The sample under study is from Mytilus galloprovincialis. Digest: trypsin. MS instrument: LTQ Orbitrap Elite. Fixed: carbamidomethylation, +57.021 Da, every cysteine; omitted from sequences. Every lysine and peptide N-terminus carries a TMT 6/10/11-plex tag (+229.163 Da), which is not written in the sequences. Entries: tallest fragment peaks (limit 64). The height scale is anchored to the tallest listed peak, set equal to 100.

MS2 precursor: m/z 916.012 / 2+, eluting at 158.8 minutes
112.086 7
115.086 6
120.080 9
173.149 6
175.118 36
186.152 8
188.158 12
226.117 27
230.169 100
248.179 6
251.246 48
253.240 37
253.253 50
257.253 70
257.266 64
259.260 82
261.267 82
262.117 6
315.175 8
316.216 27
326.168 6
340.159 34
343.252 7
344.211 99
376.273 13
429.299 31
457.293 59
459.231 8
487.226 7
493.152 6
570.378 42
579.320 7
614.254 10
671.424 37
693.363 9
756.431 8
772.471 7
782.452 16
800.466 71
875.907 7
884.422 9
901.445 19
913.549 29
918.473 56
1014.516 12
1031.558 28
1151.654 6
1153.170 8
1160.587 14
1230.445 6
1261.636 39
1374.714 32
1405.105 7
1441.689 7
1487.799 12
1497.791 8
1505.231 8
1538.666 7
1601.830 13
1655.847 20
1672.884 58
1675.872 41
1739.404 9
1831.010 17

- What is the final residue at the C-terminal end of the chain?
  Arginine (R).

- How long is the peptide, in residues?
  Peptide length = 14 residues.

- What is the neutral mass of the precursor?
  1830.009 Da, the result of (m/z minus 1.00728) times 2.

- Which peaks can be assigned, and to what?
  175.118 = y1+, 579.320 = y5+, 693.363 = y6+, 918.473 = y8+, 1031.558 = y9+, 1160.587 = y10+, 1261.636 = y11+, 1487.799 = y13+, 344.211 = b1+, 457.293 = b2+, 570.378 = b3+, 671.424 = b4+, 800.466 = b5+, 913.549 = b6+, 901.445 = y8-NH3+, 782.452 = b5-H2O+, 316.216 = a1+, 429.299 = a2+, 772.471 = a5+, 1831.010 = parent+, 226.117 = int(PQ), 262.117 = int(NF), 340.159 = int(PQN), 487.226 = int(PQNF), 112.086 = Imm-R-NH3, 120.080 = Imm-F, 230.169 = cleaved tag

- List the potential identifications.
  NLLTELPQNFGSLR 99%